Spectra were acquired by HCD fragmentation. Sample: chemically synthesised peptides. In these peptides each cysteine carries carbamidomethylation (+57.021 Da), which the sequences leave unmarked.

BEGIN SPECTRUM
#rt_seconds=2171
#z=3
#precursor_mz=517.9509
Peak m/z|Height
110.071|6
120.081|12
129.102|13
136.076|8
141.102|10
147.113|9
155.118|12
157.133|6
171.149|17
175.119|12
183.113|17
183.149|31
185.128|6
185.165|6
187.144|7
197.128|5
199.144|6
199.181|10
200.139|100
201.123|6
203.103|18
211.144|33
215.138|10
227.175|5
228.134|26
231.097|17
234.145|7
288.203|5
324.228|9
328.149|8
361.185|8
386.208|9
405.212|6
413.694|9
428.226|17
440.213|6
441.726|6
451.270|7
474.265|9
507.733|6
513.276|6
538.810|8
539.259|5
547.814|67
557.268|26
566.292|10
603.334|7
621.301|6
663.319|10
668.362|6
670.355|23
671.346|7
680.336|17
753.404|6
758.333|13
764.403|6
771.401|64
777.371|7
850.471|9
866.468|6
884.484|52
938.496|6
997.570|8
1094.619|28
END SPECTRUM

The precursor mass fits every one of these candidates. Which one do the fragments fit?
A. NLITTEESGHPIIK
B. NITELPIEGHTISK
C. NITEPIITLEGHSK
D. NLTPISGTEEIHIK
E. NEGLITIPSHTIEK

Final answer: C, NITEPIITLEGHSK.

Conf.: 0.99
Identified fragments: 110.07 = H immonium, 129.10 = y1-H2O, 147.11 = y1, 183.15 = internal-PI-CO, 187.14 = internal-IT-CO, 197.13 = internal-IT-H2O, 199.18 = internal-II-CO, 200.14 = a2, 203.10 = internal-TE-CO, 211.14 = internal-PI, 215.14 = internal-IT, 227.18 = internal-II, 228.13 = b2, 231.10 = internal-TE, 234.15 = y2, 324.23 = internal-PII, 328.15 = internal-TEP, 428.23 = y4, 440.21 = b4-H2O, 538.81 = y10-H2O²⁺, 539.26 = y5-H2O, 547.81 = y10²⁺, 557.27 = y5, 603.33 = y11-H2O²⁺, 668.36 = b6, 670.36 = y6, 771.40 = y7, 866.47 = y8-H2O, 884.48 = y8, 997.57 = y9, 1094.62 = y10